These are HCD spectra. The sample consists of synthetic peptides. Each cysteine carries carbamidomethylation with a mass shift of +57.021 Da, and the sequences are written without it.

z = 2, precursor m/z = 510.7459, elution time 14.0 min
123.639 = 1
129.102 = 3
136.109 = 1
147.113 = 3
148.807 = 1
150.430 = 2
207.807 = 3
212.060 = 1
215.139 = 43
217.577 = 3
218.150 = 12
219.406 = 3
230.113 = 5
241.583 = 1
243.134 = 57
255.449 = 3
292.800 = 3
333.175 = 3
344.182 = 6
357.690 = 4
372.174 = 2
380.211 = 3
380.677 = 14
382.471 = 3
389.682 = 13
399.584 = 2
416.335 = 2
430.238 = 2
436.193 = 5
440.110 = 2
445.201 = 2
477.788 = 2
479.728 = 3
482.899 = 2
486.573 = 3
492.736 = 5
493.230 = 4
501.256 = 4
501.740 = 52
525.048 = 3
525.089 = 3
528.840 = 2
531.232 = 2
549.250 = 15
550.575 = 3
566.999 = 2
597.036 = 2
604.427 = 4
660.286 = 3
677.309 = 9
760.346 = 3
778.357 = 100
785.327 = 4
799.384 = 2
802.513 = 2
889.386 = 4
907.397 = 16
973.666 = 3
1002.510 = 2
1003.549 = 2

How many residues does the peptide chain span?
The peptide has 9 residues.

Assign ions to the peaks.
147.113: y1 | 218.150: y2 | 333.175: y3 | 549.250: y5 | 677.309: y6 | 778.357: y7 | 389.682: y7++ | 907.397: y8 | 243.134: b2 | 344.182: b3 | 129.102: y1-H2O | 660.286: y6-NH3 | 760.346: y7-H2O | 380.677: y7-H2O++ | 889.386: y8-H2O | 445.201: y8-H2O++ | 785.327: b7-H2O | 215.139: a2 | 501.740: p-H2O++ | 230.113: int TQ

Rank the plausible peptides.
LETQTDDAK
ID confidence: almost certain

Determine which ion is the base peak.
The peak at m/z 778.357 is assigned to y7, which represents the last 7 residues (TQTDDAK), charge 1+.

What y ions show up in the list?
y1, y2, y3, y5, y6, y7 and y8.

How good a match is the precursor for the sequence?
That is an error of +0.1 ppm, since the calculated m/z is 510.7458.

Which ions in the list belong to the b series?
b2 and b3.